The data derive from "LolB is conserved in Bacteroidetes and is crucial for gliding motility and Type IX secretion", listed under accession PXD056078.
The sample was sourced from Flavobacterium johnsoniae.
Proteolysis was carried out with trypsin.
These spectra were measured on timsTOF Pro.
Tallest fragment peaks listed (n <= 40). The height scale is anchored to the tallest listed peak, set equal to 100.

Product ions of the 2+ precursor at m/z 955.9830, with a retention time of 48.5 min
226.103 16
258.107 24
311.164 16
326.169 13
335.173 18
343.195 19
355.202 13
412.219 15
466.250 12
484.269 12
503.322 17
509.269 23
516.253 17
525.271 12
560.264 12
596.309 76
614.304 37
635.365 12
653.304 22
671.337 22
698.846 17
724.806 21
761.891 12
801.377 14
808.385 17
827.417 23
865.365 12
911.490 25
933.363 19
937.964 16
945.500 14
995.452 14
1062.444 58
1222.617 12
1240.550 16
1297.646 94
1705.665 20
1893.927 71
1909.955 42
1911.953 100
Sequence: ADALGSVGESLNYMGVSLK
Confidence in the match: low
Competing matches: none in contention
Observed mass: 1909.951 Da
Identified fragments: 258.11 is b3 | 503.32 is y5 | 596.31 is b7-H2O | 614.30 is b7 | 671.34 is b8 | 761.89 is y15-H2O++ | 827.42 is y16++ | 1222.62 is y11-H2O | 1297.65 is y12